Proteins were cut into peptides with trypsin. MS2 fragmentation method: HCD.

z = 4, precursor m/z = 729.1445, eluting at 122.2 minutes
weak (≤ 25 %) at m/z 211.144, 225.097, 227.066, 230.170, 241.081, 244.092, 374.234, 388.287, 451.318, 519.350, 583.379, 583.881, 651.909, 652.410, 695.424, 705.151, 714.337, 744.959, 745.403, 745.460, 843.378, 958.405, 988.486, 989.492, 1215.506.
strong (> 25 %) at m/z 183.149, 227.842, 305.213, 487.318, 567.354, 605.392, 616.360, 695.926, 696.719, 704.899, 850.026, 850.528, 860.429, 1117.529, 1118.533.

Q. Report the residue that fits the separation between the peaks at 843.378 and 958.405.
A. Peak-to-peak difference 115.027; matches aspartate (D), residue mass 115.027.

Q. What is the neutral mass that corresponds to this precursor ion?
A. Mass (neutral) 2912.549 Da, computed as (m/z − 1.00728) × 4.

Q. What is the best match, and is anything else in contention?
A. [+304.2071]-S[+79.9663]LEEDQEPIVSHQK[+304.2071]PGK[+304.2071]
Posterior probability: 99%

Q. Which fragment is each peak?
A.
183.149  internal PI-CO
211.144  internal PI
225.097  internal SH
244.092  internal DQ
305.213  tag ion
451.318  y1
487.318  b2-H3PO4
519.350  y4(2+)
583.379  y5(2+)
583.881  y5(2+) isotope
605.392  y3
616.360  b3-H3PO4
651.909  y6(2+)
652.410  y6(2+) isotope
695.424  y7(2+)
695.926  y7(2+) isotope
714.337  b3
744.959  y8(2+)
745.403  b4-H3PO4
745.460  y8(2+) isotope
843.378  b4
850.026  y10(2+)
860.429  b5-H3PO4
958.405  b5
988.486  b6-H3PO4
989.492  b6-H3PO4 isotope
1117.529  b7-H3PO4
1118.533  b7-H3PO4 isotope
1215.506  b7

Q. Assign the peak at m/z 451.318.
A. m/z 451.318 is identified as y1, representing the last residue (K), charge 1+.